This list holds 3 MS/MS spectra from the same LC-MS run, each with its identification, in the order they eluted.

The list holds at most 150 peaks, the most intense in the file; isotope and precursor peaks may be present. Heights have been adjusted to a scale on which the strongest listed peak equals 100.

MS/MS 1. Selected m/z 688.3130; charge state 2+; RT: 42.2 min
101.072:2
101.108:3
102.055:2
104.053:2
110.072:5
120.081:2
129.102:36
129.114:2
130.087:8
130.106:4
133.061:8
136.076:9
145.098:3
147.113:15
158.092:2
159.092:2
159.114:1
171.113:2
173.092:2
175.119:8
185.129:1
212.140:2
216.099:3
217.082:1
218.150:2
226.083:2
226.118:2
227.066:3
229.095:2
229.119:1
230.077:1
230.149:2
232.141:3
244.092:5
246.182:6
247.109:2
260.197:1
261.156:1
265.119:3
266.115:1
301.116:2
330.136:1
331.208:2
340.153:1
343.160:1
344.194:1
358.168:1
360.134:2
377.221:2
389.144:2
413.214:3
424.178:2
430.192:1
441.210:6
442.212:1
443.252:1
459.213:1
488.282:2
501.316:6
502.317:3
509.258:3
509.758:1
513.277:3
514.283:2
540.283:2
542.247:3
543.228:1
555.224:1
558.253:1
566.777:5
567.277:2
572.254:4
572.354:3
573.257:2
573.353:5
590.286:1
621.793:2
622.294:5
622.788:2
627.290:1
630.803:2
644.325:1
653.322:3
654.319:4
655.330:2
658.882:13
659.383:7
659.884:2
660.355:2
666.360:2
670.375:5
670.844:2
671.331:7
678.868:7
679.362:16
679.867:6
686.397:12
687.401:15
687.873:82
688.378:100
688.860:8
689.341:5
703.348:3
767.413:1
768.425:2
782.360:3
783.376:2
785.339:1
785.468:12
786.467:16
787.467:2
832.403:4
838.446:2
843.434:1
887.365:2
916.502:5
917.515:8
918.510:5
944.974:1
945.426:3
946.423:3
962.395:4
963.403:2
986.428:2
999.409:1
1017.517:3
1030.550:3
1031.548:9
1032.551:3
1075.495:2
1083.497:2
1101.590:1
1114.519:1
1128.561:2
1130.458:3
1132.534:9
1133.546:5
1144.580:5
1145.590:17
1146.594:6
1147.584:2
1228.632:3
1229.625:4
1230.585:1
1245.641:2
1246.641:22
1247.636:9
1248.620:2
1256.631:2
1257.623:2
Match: DQN[Deamidated]GKEYYMVK (firm)
Mass error: -0.8 ppm; Explained intensity: 21%; Observed mass: 1374.611 Da; Residues the ladder does not order: G4-K5
Annotation: 101.072 [Q immonium], 101.108 [K immonium], 102.055 [E immonium], 104.053 [M immonium], 129.102 [y1-H2O], 130.087 [y1-NH3], 130.106 [y1-H2O+i], 136.076 [Y immonium], 147.113 [y1], 216.099 [a2], 226.083 [b2-H2O], 227.066 [b2-NH3], 244.092 [b2], 246.182 [y2], 301.116 [internal-QN[Deamidated]G], 377.221 [y3], 430.192 [internal-N[Deamidated]GKE], 509.258 [y8^2], 509.758 [y8^2+i], 540.283 [y4], 558.253 [y9-NH3^2], 566.777 [y9^2], 567.277 [y9^2+i], 621.793 [y10-H2O^2], 622.294 [y10-NH3^2], 630.803 [y10^2], 703.348 [y5], 832.403 [y6], 999.409 [b8], 1017.517 [y8], 1114.519 [y9-H2O], 1130.458 [b9], 1132.534 [y9], 1133.546 [y9+i]

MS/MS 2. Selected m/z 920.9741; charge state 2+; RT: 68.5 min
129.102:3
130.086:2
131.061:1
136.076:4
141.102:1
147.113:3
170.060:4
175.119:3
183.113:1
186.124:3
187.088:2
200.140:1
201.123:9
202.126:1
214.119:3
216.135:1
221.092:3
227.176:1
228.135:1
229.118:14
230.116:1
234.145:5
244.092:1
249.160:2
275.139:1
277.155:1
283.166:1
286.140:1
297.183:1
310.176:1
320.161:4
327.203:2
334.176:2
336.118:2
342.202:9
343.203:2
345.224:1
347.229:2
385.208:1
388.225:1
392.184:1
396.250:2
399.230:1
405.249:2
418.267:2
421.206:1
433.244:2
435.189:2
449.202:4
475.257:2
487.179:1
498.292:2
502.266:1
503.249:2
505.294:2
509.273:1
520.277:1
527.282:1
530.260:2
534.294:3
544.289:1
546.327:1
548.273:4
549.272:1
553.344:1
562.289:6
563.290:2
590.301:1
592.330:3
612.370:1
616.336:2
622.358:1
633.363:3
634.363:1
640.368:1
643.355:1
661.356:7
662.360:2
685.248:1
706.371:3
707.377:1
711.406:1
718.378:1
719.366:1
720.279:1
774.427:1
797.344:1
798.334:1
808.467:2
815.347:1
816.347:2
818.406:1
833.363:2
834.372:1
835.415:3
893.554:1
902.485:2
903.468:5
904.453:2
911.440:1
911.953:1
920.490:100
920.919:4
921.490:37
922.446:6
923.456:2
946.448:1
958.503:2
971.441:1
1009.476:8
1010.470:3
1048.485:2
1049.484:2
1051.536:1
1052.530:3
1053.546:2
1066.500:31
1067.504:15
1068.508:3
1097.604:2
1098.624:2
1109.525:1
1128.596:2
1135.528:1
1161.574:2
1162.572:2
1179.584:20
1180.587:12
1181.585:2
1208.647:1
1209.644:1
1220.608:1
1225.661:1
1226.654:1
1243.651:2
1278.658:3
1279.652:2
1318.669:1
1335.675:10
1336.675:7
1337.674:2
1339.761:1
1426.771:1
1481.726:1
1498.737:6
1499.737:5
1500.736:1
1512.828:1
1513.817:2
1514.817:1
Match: DLIYGVLGSSENSSAISK with an M+1 precursor (firm)
Explained intensity: 47%; Observed mass: 1839.934 Da (M+1 peak); Residues the ladder does not order: D1-L2
Annotation: 129.102 [y1-H2O], 130.086 [y1-NH3], 136.076 [Y immonium], 147.113 [y1], 201.123 [a2], 202.126 [a2+i], 216.135 [y2-H2O], 221.092 [internal-YG], 227.176 [internal-LI], 229.118 [b2], 234.145 [y2], 244.092 [internal-EN], 249.160 [internal-IY-CO], 277.155 [internal-IY], 320.161 [internal-YGV], 327.203 [internal-GVLG], 334.176 [internal-IYG], 342.202 [b3], 343.203 [b3+i], 347.229 [y3], 418.267 [y4], 433.244 [internal-IYGV], 505.294 [y5], 534.294 [a5], 562.289 [b5], 563.290 [b5+i], 590.301 [y12^2], 592.330 [y6], 633.363 [a6], 634.363 [a6+i], 661.356 [b6], 662.360 [b6+i], 706.371 [y7], 707.377 [y7+i], 835.415 [y8], 911.953 [parent-NH3^2], 1009.476 [y10], 1010.470 [y10+i], 1048.485 [y11-H2O], 1049.484 [y11-NH3], 1066.500 [y11], 1067.504 [y11+i], 1068.508 [y11+2i], 1161.574 [y12-H2O], 1162.572 [y12-H2O+i], 1179.584 [y12], 1180.587 [y12+i], 1181.585 [y12+2i], 1278.658 [y13], 1279.652 [y13+i], 1335.675 [y14], 1336.675 [y14+i], 1337.674 [y14+2i], 1498.737 [y15], 1499.737 [y15+i], 1500.736 [y15+2i]

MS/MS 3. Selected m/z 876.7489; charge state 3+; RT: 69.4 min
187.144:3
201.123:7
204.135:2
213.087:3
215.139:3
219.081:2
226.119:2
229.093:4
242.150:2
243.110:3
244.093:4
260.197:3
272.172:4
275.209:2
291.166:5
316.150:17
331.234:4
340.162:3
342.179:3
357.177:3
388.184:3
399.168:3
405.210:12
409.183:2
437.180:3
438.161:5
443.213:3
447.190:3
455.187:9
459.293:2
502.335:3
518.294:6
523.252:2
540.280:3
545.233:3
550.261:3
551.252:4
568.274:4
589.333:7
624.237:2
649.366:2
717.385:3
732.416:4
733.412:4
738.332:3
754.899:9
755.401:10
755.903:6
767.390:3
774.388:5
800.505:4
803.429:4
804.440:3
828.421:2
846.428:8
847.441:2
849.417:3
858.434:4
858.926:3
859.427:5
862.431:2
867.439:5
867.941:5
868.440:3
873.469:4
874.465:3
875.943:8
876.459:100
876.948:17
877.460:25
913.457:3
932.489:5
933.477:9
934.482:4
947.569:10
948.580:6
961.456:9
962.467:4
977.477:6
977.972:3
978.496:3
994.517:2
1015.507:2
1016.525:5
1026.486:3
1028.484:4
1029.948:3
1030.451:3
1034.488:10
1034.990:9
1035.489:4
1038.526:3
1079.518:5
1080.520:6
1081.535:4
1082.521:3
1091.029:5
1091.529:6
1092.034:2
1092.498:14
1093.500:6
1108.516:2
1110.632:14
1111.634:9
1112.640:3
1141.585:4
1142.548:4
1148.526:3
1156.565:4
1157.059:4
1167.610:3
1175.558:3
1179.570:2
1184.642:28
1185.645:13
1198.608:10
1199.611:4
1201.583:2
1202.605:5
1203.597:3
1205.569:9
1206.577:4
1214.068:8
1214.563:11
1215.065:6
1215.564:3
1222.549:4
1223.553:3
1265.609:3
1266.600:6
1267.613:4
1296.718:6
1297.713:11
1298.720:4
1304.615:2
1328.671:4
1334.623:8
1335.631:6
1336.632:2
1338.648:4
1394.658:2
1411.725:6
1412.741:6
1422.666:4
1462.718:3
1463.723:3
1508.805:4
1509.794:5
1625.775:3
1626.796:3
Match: SIDMLNAQEYKEIMDEQAINSGK with an M+1 precursor (firm)
Explained intensity: 28%; Observed mass: 2627.225 Da (M+1 peak); Residues the ladder does not order: S1-I2, A7-E9, G22-K23
Annotation: 201.123 [b2], 204.135 [y2], 291.166 [y3], 316.150 [b3], 388.184 [y4-NH3], 405.210 [y4], 447.190 [b4], 518.294 [y5], 589.333 [y6], 717.385 [y7], 828.421 [y8-H2O], 846.428 [y8], 961.456 [y9], 962.467 [y9+i], 977.477 [y17^2], 977.972 [y17^2+i], 1034.488 [y18^2], 1034.990 [y18^2+i], 1035.489 [y18^2+2i], 1082.521 [y19-NH3^2], 1091.029 [y19^2], 1091.529 [y19^2+i], 1092.034 [y19^2+2i], 1092.498 [y10], 1093.500 [y10+i], 1156.565 [y20^2], 1157.059 [y20^2+i], 1205.569 [y11], 1206.577 [y11+i], 1214.068 [y21^2], 1214.563 [y21^2+i], 1215.065 [y21^2+2i], 1215.564 [y21^2+3i], 1334.623 [y12], 1335.631 [y12+i], 1336.632 [y12+2i], 1394.658 [a12], 1422.666 [b12], 1462.718 [y13], 1463.723 [y13+i], 1625.775 [y14]

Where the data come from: Species sampled: Segatella baroniae B14. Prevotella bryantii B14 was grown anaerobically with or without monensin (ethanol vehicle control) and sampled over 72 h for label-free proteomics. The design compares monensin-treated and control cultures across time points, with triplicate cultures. Sample conditions: strain: B14; material: cells; medium: M2-B. Digested with trypsin. How were the spectra acquired? On Q Exactive HF, using HCD.